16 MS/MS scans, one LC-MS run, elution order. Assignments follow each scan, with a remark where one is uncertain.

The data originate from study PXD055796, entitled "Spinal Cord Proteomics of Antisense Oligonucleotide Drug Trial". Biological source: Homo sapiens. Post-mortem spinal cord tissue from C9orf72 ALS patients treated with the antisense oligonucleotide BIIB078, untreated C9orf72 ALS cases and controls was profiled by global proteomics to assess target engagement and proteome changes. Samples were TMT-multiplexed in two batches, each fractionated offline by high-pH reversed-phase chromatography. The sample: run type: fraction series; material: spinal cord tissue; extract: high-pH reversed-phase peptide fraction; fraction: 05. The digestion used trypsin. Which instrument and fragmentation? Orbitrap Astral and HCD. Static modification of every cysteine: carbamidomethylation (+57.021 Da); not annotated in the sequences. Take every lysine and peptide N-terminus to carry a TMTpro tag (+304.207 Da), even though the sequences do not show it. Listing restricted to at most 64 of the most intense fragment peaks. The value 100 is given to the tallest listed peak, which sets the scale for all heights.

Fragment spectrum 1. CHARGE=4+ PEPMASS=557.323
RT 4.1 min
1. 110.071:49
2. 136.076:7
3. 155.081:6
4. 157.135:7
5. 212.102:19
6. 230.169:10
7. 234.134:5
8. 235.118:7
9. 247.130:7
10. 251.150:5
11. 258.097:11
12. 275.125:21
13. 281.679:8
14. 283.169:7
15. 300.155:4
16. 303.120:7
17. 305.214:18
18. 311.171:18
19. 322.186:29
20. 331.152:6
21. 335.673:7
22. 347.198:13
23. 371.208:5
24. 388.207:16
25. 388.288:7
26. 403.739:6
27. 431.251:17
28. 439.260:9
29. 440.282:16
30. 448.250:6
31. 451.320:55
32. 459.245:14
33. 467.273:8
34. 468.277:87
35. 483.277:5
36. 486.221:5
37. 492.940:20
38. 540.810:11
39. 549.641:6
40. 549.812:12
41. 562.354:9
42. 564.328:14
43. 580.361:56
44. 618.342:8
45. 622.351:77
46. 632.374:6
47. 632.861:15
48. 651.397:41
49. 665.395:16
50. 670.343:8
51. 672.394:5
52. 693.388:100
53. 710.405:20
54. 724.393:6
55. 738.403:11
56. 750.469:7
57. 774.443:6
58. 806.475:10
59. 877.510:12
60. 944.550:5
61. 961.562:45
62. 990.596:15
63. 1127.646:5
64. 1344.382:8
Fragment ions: none
Suggested sequence: unidentified

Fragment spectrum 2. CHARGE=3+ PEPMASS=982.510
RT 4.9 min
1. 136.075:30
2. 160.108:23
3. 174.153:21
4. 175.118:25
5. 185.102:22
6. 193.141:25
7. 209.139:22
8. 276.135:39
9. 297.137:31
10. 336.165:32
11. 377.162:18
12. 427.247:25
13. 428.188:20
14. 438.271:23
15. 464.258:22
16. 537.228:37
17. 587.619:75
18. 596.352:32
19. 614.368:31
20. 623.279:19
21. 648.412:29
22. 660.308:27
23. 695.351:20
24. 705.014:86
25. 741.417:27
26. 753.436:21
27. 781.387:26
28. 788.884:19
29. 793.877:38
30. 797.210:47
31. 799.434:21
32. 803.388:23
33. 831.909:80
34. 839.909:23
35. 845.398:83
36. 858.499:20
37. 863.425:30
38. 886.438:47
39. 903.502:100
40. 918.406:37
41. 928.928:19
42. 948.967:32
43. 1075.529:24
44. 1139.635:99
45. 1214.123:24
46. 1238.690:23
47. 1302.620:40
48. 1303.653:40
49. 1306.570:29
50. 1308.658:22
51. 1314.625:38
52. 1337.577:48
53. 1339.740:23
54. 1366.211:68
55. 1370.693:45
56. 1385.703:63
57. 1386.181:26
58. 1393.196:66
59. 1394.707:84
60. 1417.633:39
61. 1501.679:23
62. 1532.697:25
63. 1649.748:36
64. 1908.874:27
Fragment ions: 136.075: imm. Y | 175.118: y1 | 596.352: y6-H2O | 614.368: y6 | 793.877: b11-H2O++ | 903.502: y9 | 1139.635: y11 | 1238.690: y12 | 1339.740: y13
Suggested sequence: CTYRPAMEGPHTVHVAFAGAPITR as its M+2 isotope (prob. 0.85)
Chemical formula: C124[13C]7H204N36[15N]2O35S2

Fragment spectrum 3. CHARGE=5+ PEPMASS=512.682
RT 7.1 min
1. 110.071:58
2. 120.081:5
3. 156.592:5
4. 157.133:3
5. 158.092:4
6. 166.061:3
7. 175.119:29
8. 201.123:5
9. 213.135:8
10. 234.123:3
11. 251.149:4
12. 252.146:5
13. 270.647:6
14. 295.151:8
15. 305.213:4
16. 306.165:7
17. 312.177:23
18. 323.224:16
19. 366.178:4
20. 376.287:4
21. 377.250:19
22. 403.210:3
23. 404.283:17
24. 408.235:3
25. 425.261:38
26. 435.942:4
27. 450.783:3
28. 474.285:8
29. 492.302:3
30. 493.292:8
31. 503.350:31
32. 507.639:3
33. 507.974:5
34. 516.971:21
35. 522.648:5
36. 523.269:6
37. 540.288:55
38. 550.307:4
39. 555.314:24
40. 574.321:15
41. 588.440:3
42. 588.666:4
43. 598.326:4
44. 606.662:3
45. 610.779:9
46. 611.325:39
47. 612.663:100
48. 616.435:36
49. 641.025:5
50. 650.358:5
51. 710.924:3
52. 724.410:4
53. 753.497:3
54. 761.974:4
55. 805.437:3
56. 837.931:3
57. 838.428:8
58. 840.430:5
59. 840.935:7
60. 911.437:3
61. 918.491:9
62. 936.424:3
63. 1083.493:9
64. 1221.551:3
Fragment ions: 110.071: imm. H | 120.081: imm. F | 156.592: y2++ | 158.092: y1-NH3 | 175.119: y1 | 213.135: y3++ | 270.647: y4++ | 295.151: y2-NH3 | 305.213: whole tag | 312.177: y2 | 366.178: int(DIH) | 376.287: a1 | 404.283: b1 | 408.235: y3-NH3 | 425.261: y3 | 540.288: y4 | 918.491: b6
Suggested sequence: VANEAEFILSRQRAEDIHR as its M+1 isotope (prob. 0.85)
Chemical formula: C104[13C]7H181N33[15N]2O34

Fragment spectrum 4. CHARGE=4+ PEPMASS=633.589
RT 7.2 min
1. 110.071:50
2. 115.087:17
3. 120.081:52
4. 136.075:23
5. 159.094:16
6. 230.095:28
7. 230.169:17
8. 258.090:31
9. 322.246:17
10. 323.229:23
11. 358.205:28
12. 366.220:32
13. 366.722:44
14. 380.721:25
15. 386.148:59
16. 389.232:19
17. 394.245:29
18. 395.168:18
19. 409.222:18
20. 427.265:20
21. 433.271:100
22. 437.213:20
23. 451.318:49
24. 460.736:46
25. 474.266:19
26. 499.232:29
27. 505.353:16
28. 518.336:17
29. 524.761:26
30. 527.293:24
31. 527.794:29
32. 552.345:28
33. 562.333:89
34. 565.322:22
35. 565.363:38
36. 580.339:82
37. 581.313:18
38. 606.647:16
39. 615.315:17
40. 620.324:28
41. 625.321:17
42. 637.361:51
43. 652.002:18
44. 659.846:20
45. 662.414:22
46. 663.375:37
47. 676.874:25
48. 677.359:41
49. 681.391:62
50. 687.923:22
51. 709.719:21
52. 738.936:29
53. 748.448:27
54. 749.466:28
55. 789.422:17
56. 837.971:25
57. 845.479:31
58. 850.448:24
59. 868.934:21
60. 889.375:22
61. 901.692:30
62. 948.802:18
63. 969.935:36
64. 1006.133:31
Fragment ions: 110.071: imm. H | 120.081: imm. F | 366.220: y4++ | 386.148: int(PCQ) | 395.168: int(ADHA) | 433.271: b1 | 437.213: int(LADH) | 451.318: y1 | 499.232: int(PCQL) | 527.293: y7++ | 527.794: y7++ isotope | 552.345: a2 | 562.333: b2-H2O | 565.363: y2 | 580.339: b2 | 620.324: y9++ | 662.414: y3 | 663.375: b3-H2O | 676.874: y10++ | 681.391: b3 | 845.479: y5 | 868.934: y13-NH3++
Suggested sequence: QFTPCQLLADHANS(-h2o)PNK (prob. 0.90)
Chemical formula: C99[13C]14H177N27[15N]4O32S

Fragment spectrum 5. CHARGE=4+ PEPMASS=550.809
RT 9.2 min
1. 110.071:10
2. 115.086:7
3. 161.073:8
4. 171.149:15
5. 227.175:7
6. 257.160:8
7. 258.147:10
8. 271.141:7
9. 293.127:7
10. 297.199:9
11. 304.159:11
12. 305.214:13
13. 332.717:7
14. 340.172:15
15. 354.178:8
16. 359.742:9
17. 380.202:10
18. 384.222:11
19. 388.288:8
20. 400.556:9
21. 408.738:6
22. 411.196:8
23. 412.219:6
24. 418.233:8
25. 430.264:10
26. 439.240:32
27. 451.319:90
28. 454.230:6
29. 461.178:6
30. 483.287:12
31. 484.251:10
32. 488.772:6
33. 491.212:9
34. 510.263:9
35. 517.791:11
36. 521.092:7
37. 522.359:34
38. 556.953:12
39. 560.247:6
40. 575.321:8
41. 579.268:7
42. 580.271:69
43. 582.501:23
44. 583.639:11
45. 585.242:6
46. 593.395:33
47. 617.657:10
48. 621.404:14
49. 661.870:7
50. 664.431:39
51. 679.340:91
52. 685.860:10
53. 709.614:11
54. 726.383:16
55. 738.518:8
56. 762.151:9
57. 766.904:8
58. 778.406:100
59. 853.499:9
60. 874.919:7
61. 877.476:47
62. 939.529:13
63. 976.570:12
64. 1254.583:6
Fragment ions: 258.147: int(GIS) | 271.141: int(VGGG) | 297.199: y3++ | 305.214: whole tag | 332.717: y4++ | 418.233: y6-NH3++ | 451.319: y1 | 522.359: y2 | 575.321: y10-NH3++ | 580.271: b2 | 593.395: y3 | 661.870: y12++ | 664.431: y4 | 679.340: b3 | 778.406: b4 | 877.476: b5 | 939.529: y7
Suggested sequence: CDVVVVGGGISGMAAAK as its M+1 isotope (prob. 0.99)
Chemical formula: C82[13C]14H165N21[15N]4O28S2

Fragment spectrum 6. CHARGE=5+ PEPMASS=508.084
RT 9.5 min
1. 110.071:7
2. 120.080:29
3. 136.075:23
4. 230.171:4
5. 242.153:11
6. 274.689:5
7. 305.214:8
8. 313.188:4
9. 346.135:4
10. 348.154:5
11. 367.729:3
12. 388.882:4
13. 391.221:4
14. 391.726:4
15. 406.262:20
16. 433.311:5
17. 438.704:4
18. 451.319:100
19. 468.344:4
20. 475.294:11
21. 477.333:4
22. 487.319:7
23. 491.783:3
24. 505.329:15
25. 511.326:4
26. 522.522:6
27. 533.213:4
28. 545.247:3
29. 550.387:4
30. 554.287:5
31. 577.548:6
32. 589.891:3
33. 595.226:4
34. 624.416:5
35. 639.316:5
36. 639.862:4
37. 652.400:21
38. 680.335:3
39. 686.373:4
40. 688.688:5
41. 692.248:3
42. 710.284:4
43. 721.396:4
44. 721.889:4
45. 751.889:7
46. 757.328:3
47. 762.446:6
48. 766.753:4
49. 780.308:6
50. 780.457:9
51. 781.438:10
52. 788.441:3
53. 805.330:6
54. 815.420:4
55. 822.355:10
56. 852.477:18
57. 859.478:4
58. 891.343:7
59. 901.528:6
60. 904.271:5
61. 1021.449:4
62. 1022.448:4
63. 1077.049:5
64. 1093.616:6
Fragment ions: 110.071: imm. H | 120.080: imm. F | 305.214: whole tag | 313.188: int(ALQ) | 348.154: int(FEA) | 406.262: b1 | 433.311: y1-H2O | 451.319: y1 | 477.333: a2 | 487.319: b2-H2O | 505.329: b2 | 550.387: y2 | 595.226: int(PACHE) | 652.400: b3 | 686.373: y9++ | 721.889: y10++ | 781.438: b4 | 815.420: b12++ | 852.477: b5 | 1093.616: b7
Suggested sequence: TVFEALQAPACHENLVK as its M+1 isotope (prob. 0.99)
Chemical formula: C101[13C]14H185N25[15N]4O32S

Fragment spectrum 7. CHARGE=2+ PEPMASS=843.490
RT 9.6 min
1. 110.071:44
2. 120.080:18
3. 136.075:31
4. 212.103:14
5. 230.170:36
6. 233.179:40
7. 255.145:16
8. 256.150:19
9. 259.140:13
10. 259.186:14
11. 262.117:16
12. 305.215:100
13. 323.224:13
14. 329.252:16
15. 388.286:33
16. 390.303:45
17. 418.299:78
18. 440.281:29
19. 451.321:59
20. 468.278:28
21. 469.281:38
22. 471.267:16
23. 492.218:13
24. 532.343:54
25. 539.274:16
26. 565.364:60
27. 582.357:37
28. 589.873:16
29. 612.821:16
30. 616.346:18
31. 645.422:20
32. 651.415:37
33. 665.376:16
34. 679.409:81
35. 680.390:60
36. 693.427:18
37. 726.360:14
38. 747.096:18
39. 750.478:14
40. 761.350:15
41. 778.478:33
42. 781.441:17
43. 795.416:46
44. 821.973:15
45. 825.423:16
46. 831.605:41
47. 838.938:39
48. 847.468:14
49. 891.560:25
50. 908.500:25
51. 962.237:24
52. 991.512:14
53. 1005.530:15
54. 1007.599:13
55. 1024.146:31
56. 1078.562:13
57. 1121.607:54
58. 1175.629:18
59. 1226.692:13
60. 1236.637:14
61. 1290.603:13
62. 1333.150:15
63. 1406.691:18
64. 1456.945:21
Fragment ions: 120.080: imm. F | 305.215: whole tag | 390.303: a1 | 418.299: b1 | 451.321: y1 | 532.343: b2 | 565.364: y2 | 651.415: a3 | 679.409: b3 | 680.390: y3 | 750.478: a4 | 778.478: b4 | 795.416: y4 | 891.560: b5 | 908.500: y5 | 1121.607: b7
Suggested sequence: INFVIDN(deam)NK (prob. 0.99)
Chemical formula: C64[13C]14H126N14[15N]4O22

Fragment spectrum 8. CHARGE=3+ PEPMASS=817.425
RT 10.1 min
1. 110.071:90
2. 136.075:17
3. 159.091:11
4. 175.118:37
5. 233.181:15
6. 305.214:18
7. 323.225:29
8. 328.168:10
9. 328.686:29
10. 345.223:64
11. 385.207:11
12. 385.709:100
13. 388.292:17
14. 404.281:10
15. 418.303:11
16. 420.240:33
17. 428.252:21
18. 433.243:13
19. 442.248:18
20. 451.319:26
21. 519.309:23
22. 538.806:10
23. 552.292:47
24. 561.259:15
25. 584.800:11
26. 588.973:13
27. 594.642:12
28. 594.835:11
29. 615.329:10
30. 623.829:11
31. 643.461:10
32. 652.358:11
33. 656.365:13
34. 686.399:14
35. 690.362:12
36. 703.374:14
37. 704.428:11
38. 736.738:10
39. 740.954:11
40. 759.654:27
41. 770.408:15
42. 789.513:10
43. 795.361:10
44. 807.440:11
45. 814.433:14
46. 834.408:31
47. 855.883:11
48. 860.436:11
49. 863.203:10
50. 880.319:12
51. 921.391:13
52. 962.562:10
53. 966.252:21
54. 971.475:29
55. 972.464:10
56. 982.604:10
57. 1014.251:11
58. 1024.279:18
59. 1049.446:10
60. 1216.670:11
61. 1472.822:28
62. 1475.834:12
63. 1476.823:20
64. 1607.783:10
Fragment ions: 110.071: imm. H | 136.075: imm. Y | 175.118: y1 | 305.214: whole tag | 328.686: b3++ | 345.223: y3 | 385.709: b4++ | 420.240: b1 | 433.243: b5-H2O++ | 442.248: b5++ | 519.309: b2 | 552.292: b7++ | 656.365: b3 | 690.362: b9++ | 703.374: y7 | 770.408: b4 | 834.408: y8 | 971.475: y9 | 1216.670: b8
Suggested sequence: DVHNIYGLYVHMATADGLR as its M+1 isotope (prob. 0.99)
Chemical formula: C103[13C]7H170N28[15N]2O31S

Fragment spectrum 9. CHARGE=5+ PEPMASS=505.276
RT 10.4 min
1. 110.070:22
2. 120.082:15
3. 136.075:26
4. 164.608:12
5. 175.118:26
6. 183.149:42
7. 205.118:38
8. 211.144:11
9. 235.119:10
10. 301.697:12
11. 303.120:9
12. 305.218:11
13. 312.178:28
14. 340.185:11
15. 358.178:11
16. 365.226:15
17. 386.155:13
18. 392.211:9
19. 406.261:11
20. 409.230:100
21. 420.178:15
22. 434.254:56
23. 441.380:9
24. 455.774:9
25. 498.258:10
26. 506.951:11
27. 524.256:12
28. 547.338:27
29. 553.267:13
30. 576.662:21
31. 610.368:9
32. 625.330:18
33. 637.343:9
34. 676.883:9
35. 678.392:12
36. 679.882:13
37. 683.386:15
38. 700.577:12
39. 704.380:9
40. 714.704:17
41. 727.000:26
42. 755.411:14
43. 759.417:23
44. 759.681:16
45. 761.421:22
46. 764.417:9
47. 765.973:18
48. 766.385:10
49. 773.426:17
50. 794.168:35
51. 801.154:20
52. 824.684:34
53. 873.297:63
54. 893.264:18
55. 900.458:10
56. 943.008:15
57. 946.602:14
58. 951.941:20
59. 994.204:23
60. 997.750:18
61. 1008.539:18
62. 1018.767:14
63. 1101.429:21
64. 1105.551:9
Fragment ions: 110.070: imm. H | 136.075: imm. Y | 175.118: y1 | 205.118: y3++ | 312.178: y2 | 340.185: int(PIE) | 392.211: y3-NH3 | 406.261: a1 | 409.230: y3 | 434.254: b1 | 524.256: y4 | 547.338: b2 | 610.368: b8++ | 625.330: y15+++ | 637.343: y5 | 764.417: b10-H2O++ | 766.385: y6 | 773.426: b10++ | 943.008: b13++
Suggested sequence: ELTALLHHYYPIEIDPHR as its M+1 isotope (prob. 0.99)
Chemical formula: C111[13C]7H178N28[15N]2O31

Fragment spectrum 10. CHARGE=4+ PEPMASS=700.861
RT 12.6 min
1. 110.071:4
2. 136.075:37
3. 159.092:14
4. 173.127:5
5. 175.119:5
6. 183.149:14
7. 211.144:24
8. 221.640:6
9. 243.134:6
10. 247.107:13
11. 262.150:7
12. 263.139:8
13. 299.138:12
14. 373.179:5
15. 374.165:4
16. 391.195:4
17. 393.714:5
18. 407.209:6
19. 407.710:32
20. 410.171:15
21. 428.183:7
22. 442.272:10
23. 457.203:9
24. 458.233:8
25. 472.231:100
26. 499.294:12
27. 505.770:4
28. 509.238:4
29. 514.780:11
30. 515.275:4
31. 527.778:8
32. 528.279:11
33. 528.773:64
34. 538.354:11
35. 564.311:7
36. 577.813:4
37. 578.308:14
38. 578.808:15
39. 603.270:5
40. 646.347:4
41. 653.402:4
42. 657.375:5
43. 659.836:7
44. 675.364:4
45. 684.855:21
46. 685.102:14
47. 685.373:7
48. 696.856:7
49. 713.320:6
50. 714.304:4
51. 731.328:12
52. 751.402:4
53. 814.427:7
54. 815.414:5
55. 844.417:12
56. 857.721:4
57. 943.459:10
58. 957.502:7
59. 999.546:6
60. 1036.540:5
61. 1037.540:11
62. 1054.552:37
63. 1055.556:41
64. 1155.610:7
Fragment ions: 110.071: imm. H | 136.075: imm. Y | 159.092: imm. W | 175.119: y1 | 183.149: int(PL-CO) | 211.144: int(PL) | 221.640: b1++ | 243.134: int(EL) | 262.150: y2 | 263.139: int(VY) | 373.179: y3-H2O | 374.165: y3-NH3 | 391.195: y3 | 407.710: b4++ | 410.171: int(YYT-H2O) | 428.183: int(YYT) | 442.272: b1 | 472.231: b5++ | 499.294: b2 | 528.773: b6++ | 578.308: b7++ | 578.808: b7++ isotope | 603.270: y5-CH4SO | 657.375: a3 | 659.836: b8++ | 685.373: b3 | 731.328: y6-CH4SO | 844.417: y7-CH4SO | 943.459: b5 | 957.502: y8-CH4SO | 1054.552: y9-CH4SO | 1055.556: y9-CH4SO isotope | 1155.610: b7
Suggested sequence: HGWEELVYYTVPLIQEM(ox)ESR as its M+1 isotope (prob. 0.80); else HGWEELVYYTVP(ox)LIQEMESR as its M+1 isotope (prob. 0.05)
Positional isomers that this scan does not fully resolve.

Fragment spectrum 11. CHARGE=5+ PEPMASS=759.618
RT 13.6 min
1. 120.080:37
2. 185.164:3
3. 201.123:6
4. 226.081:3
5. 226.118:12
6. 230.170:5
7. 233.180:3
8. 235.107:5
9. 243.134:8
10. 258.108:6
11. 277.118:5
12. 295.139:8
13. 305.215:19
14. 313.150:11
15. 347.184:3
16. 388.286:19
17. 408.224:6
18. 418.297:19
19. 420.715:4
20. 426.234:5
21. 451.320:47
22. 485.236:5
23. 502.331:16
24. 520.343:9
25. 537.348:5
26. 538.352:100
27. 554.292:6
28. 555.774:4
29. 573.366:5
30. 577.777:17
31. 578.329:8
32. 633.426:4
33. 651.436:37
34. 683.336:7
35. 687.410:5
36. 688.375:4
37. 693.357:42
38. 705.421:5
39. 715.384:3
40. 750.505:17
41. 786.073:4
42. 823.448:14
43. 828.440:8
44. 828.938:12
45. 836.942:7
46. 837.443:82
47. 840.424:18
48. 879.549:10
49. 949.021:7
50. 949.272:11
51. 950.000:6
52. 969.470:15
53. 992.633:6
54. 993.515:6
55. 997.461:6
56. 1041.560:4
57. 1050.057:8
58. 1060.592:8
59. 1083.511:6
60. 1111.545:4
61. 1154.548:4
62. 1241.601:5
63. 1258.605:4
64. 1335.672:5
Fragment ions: 120.080: imm. F | 201.123: int(SI) | 226.118: int(PQ) | 243.134: int(IE) | 258.108: int(QE) | 277.118: int(FE) | 295.139: int(PQS-H2O) | 305.215: whole tag | 313.150: int(PQS) | 418.297: b1 | 426.234: int(PQSI) | 451.320: y1 | 520.343: y2-H2O | 538.352: y2 | 554.292: int(PQSIQ) | 578.329: b2 | 633.426: y3-H2O | 651.436: y3 | 683.336: int(PQSIQE) | 693.357: b3 | 705.421: int(NASK) | 750.505: y4 | 828.440: b9-H2O++ | 828.938: b9-NH3++ | 837.443: b9++ | 840.424: b4 | 879.549: y5 | 949.021: parent++++ | 949.272: parent++++ isotope | 950.000: b11++ | 969.470: b5 | 992.633: y6 | 993.515: b12++ | 1050.057: b13++ | 1060.592: y17++ | 1083.511: b6 | 1154.548: b7 | 1335.672: b19-H2O++
Suggested sequence: ICDFENASKPQSIQESTGSIIEVLSK as its M+1 isotope (prob. 0.99)
Chemical formula: C147[13C]21H277N35[15N]6O54S

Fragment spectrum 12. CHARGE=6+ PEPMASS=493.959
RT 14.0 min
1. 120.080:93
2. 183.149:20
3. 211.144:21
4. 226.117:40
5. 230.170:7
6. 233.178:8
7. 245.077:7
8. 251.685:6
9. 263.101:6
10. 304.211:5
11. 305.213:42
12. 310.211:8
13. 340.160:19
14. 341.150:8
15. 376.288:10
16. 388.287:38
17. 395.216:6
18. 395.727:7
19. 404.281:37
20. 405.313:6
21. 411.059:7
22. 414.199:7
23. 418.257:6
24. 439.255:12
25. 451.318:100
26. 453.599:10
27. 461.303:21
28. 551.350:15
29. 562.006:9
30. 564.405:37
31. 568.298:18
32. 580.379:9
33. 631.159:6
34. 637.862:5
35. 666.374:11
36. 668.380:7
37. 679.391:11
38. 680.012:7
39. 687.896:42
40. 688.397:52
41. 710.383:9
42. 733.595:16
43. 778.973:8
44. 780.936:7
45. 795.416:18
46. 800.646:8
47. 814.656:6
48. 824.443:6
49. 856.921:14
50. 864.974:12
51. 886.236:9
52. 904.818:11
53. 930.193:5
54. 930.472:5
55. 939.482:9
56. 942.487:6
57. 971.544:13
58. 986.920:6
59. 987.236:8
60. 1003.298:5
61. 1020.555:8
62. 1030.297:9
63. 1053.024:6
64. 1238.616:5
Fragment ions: 120.080: imm. F | 305.213: whole tag | 310.211: int(PLV) | 340.160: int(PQN) | 376.288: a1 | 404.281: b1 | 439.255: int(PLVE) | 451.318: y1 | 551.350: b2 | 564.405: y2 | 568.298: int(PLVEE) | 637.862: y8++ | 666.374: b3 | 679.391: b6-NH3++ | 687.896: b6++ | 688.397: b6++ isotope | 795.416: b4 | 824.443: int(DEFK) | 942.487: b5 | 971.544: b11++
Suggested sequence: VFDEFKPLVEEPQNLIK as its M+1 isotope (prob. 0.99)
Chemical formula: C120[13C]21H224N24[15N]6O37

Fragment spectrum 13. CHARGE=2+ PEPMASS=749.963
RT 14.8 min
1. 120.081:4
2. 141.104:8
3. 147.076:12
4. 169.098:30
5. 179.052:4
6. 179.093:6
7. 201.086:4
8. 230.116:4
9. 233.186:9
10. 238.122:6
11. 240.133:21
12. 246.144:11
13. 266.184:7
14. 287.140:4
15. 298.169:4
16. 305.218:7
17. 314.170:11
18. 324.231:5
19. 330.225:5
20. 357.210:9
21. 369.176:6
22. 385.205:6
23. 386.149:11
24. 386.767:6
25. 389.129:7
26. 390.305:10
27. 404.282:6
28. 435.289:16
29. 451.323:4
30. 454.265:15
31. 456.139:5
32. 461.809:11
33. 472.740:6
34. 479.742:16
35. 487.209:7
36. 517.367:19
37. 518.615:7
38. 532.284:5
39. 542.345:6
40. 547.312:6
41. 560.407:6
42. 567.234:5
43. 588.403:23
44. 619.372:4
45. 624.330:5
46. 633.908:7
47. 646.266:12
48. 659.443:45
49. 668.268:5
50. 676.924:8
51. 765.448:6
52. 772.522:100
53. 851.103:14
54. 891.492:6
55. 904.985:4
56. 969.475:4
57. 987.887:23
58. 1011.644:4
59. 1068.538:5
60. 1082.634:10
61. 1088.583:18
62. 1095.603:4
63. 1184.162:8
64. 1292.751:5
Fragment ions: 147.076: y1 | 240.133: int(PAA) | 246.144: y2 | 314.170: int(AEL) | 369.176: int(PAAE) | 385.205: int(AAEL) | 404.282: b1 | 517.367: b2 | 560.407: a3 | 588.403: b3 | 659.443: b4 | 772.522: b5 | 1011.644: b8
Suggested sequence: VLAALPAAELVQ (prob. 0.99)
Chemical formula: C63[13C]7H120N14[15N]2O19

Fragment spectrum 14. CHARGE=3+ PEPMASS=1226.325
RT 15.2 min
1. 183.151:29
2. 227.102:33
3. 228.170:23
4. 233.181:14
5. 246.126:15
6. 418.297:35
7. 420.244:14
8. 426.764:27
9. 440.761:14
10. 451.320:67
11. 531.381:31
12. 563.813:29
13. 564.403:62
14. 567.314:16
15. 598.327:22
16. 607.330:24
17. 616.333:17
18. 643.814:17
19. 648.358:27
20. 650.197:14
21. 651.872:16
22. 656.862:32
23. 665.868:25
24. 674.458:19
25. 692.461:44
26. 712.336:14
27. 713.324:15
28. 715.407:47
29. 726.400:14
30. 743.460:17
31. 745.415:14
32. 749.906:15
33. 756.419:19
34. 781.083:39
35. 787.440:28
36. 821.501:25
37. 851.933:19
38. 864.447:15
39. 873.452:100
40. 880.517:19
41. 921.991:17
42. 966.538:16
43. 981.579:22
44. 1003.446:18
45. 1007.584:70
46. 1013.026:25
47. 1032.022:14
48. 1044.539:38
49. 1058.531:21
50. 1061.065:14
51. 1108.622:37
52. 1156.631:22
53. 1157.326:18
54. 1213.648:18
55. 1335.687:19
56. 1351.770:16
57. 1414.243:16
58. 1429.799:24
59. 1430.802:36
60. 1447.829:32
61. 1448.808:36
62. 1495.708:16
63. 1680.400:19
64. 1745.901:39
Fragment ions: 227.102: int(PE) | 418.297: b1 | 440.761: b5++ | 451.320: y1 | 531.381: b2 | 563.813: b7-H2O++ | 564.403: y2 | 607.330: b8-H2O++ | 616.333: b8++ | 656.862: b9-H2O++ | 665.868: b9++ | 692.461: y3 | 715.407: b10++ | 743.460: b4 | 749.906: b11-H2O++ | 787.440: b12++ | 821.501: y4 | 864.447: b14-H2O++ | 873.452: b14++ | 880.517: b5 | 921.991: b15++ | 981.579: b6 | 1007.584: y5 | 1058.531: b17++ | 1108.622: y6 | 1213.648: b8-H2O | 1429.799: b10 | 1430.802: y9-NH3 | 1447.829: y9 | 1745.901: b14
Suggested sequence: LLPDHTYSVVSGGDPLCIPELTWEQLK as its M+1 isotope (prob. 0.99)
Chemical formula: C155[13C]14H265N35[15N]4O49S

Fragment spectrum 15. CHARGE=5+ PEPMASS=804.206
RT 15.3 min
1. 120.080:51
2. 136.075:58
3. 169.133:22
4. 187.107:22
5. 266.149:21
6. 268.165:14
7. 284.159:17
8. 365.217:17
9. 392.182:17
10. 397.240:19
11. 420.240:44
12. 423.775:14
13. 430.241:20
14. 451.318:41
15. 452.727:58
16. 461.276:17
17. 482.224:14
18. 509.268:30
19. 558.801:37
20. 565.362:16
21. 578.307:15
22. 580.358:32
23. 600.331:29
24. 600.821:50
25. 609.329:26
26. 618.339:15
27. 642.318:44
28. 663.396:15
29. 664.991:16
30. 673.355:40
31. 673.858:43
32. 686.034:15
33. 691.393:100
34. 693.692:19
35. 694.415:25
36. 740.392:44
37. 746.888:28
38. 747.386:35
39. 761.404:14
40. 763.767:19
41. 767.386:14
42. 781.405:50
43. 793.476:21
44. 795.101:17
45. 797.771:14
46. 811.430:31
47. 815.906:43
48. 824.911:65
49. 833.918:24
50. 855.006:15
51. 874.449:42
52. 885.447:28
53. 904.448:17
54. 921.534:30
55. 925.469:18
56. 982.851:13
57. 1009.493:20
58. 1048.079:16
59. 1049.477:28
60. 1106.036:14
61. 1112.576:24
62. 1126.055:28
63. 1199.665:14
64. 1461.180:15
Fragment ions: 120.080: imm. F | 136.075: imm. Y | 187.107: int(SV) | 266.149: int(SVP-H2O) | 284.159: int(SVP) | 392.182: int(YDI) | 420.240: b1 | 451.318: y1 | 452.727: b5++ | 509.268: b6++ | 558.801: b7++ | 580.358: y2 | 609.329: b8++ | 673.355: b9++ | 673.858: b9++ isotope | 740.392: y3 | 746.888: b10++ | 747.386: b10++ isotope | 767.386: b4 | 781.405: b11-H2O++ | 811.430: y4 | 824.911: b12-H2O++ | 833.918: b12++ | 874.449: b13-H2O++ | 904.448: b5 | 925.469: y5
Suggested sequence: DAFEHIVTQFSSVPVSVVSDSYDIYNACEK as its M+2 isotope (prob. 0.90)
Chemical formula: C167[13C]14H274N38[15N]4O58S

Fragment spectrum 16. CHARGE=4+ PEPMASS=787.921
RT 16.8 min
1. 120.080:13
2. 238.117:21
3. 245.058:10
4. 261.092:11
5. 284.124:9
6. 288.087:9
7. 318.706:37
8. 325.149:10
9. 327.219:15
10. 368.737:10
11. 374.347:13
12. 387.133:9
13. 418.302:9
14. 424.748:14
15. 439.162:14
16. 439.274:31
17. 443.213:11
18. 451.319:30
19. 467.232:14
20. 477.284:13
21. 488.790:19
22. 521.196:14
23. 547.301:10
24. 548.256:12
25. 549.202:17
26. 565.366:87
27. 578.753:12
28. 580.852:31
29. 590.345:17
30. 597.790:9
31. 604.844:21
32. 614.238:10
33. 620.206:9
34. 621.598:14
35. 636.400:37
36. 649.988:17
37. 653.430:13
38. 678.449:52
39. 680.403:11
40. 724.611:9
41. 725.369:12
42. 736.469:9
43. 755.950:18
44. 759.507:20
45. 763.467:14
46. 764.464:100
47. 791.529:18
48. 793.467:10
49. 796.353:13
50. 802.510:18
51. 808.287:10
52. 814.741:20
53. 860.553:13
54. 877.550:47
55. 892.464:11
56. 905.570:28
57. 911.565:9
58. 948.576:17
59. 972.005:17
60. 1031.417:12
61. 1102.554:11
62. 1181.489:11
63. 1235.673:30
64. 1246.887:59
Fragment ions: 120.080: imm. F | 418.302: b1 | 451.319: y1 | 565.366: b2 | 636.400: b3 | 678.449: y3 | 736.469: a4 | 764.464: b4 | 791.529: y4 | 877.550: b5 | 905.570: y5 | 948.576: b6 | 1235.673: b9
Suggested sequence: LFAQLAGDDMEVSATELM(ox)NILNK as its M+1 isotope (prob. 0.65); else LFAQLAGDDM(ox)EVSATELMNILNK as its M+1 isotope (prob. 0.35)
Positional isomers that this scan does not fully resolve.